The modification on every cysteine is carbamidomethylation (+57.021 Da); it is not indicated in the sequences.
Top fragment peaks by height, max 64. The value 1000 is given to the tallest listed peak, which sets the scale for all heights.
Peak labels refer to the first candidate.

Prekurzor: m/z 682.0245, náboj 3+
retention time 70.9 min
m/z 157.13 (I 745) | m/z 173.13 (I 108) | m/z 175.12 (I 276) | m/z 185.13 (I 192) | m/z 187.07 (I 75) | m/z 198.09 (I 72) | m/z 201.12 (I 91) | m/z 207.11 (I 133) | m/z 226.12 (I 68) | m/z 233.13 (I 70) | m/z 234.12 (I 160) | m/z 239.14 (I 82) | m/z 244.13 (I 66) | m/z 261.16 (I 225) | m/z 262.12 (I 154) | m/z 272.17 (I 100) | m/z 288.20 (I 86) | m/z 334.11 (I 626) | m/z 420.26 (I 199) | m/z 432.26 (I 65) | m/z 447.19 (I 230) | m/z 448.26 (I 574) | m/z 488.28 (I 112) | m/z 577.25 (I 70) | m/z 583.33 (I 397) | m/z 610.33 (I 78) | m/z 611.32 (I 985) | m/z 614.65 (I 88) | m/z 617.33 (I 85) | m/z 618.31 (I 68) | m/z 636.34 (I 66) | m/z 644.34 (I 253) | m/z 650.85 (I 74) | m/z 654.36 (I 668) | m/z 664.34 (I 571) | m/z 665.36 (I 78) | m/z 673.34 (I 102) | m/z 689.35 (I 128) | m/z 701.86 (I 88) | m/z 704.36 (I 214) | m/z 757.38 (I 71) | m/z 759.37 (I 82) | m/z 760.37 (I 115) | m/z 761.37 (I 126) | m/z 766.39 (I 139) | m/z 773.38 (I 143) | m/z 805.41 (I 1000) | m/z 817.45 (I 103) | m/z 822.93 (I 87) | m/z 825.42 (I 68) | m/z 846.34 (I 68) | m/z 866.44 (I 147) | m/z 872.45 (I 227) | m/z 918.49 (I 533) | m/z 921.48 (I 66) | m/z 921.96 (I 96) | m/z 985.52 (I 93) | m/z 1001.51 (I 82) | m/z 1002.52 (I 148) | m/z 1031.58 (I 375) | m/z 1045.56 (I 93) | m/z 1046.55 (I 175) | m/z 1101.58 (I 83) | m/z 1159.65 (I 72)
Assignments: [(261.16, "y2 +NK"), (689.35, "y6"), (817.45, "y7 +K"), (1046.55, "y9 +TQ"), (1159.65, "y10 +L"), (701.86, "y12++ +DQ"), (766.39, "y13++ +E"), (822.93, "y14++ +L"), (866.44, "y15++ +S"), (185.13, "b2 +AI"), (757.38, "b7"), (244.13, "y2-NH3"), (921.48, "y16-H2O++"), (921.96, "y16-NH3++"), (157.13, "a2")]
Suggested sequence: AIQSLEDQLTQKGEEINK (confidence 98%)
Calculated monoisotopic mass: 2043.0484 Da
Precursor error: +1.6 ppm
Explained intensity: 19%
Bonds covered: 11 of 17
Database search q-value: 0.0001
From protein: Prefoldin subunit 2 (101744616, A0A8R1WHI3)
Location: 90-107
Species: Bombyx mori
Probable co-eluting peptide: DAM(+15.99)LITSEAEIR/2 at m/z 682.84, with y1 175.12, b2 187.07, y2 288.20, b3 334.11, b4 447.19, y4 488.28, y5 617.33, y6 704.36, y7 805.41, y8 918.49, y9 1031.58

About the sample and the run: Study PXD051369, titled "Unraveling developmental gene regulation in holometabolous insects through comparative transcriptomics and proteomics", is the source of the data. Sample source (organism): Bombyx mori. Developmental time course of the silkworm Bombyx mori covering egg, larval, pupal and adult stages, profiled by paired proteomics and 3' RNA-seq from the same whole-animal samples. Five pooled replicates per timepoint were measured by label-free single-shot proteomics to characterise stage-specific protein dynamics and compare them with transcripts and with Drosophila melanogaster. Sample details: material: whole animal; time: pupa, day 3 post-pupation; stage: pupa. Digestion was done with trypsin. Instrument: Orbitrap Exploris 480; fragmentation: HCD.